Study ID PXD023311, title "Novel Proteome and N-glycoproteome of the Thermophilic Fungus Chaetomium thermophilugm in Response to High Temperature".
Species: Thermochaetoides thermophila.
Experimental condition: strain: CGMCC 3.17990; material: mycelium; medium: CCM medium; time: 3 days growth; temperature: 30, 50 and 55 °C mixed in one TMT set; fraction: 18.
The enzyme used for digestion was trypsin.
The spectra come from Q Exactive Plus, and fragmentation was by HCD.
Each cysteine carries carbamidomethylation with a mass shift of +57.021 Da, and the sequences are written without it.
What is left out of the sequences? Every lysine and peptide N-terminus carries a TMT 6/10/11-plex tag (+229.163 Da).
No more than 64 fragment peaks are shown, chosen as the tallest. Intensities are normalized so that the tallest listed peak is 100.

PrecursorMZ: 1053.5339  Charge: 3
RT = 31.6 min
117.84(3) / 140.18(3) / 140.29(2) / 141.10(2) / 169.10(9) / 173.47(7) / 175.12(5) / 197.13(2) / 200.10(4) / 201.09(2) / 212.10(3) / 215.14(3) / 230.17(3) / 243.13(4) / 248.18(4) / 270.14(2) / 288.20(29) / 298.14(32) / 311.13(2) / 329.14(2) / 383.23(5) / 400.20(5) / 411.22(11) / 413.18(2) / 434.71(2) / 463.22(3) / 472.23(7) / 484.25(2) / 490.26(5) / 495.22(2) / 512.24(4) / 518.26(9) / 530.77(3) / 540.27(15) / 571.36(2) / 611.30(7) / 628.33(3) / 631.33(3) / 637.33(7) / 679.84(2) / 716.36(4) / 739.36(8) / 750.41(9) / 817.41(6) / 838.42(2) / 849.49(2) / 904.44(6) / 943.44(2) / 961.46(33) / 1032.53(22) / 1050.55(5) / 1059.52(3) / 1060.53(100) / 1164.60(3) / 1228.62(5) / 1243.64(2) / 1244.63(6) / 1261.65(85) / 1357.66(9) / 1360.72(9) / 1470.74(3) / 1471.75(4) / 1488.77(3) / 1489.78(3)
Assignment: GACPTTSGVPAEIEAQVPNSNVIFSN(+0.98)IR
Conf.: 98%
Chemical formula: C133[13C]4H221N36[15N]O46S; Theoretical neutral mass: 3157.5917 Da; Error: -3.7 ppm; Matched intensity: 86%; Bond coverage: 19 of 27; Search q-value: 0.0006; Protein match: Glucanase (CTHT_0031000, G0S477); Protein positions: 417-444; Measured neutral mass: 3157.580 Da
Fragment assignments: 141.10 internal-PA-CO, 169.10 internal-PA, 175.12 y1, 197.13 internal-VP, 200.10 internal-AQ, 201.09 internal-AE, 212.10 internal-PN, 215.14 internal-EI-CO, 230.17 whole tag, 243.13 internal-EI, 288.20 y2, 298.14 internal-PAE, 311.13 internal-EAQ-H2O, 329.14 internal-EAQ, 411.22 internal-PAEI, 413.18 internal-PNSN, 490.26 y4, 518.26 b3, 540.27 internal-PAEIE, 611.30 internal-PAEIEA, 631.33 y11++, 637.33 y5, 716.36 b5, 750.41 y6, 817.41 b6, 904.44 b7, 943.44 b8-H2O, 961.46 b8, 1032.53 a9, 1050.55 y9, 1060.53 b9, 1164.60 y10, 1228.62 b11, 1243.64 y11-H2O, 1244.63 y11-NH3, 1261.65 y11, 1357.66 b12, 1360.72 y12, 1470.74 b13, 1471.75 y13-NH3, 1488.77 y13, 1489.78 y13 isotope